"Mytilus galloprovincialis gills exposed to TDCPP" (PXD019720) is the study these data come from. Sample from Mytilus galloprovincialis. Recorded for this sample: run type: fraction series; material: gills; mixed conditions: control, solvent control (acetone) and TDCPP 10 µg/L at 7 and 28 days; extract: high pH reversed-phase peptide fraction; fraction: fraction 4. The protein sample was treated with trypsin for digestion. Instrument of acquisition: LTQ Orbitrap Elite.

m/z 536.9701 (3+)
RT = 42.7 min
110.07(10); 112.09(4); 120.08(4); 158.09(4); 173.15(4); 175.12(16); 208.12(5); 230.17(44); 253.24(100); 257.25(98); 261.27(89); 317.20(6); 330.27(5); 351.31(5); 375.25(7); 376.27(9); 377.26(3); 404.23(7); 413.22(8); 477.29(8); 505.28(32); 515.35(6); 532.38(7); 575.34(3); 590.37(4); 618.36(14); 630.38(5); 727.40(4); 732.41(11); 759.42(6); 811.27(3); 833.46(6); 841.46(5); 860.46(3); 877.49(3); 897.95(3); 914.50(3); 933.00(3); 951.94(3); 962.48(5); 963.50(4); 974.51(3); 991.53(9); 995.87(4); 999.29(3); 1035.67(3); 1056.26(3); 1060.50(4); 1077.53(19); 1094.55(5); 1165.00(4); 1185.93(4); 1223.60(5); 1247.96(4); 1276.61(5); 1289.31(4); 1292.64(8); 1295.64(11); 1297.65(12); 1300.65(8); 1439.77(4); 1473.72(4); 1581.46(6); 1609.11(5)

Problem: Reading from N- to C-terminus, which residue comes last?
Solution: Arginine, i.e. R.

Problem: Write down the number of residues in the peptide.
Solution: It contains 10 residues.

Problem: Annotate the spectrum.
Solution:
ion	m/z
imm R-NH3	112.09
y1-NH3	158.09
y1	175.12
cleaved tag	230.17
b1	317.20
b2	404.23
a3	477.29
b3	505.28
y2-NH3	515.35
y2	532.38
a4	590.37
b4	618.36
y3-NH3	630.38
b5	732.41
y4-NH3	759.42
b6	833.46
y5-NH3	860.46
y5	877.49
y6-NH3	974.51
y6	991.53
b8-NH3	1060.50
b8	1077.53

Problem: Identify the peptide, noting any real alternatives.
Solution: [TMT6plex]-SSTLNTEDK[TMT6plex]R
Chance of being right: 99%
Lower-ranked matches: none

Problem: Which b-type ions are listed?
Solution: b1, b2, b3, b4, b5, b6 and b8.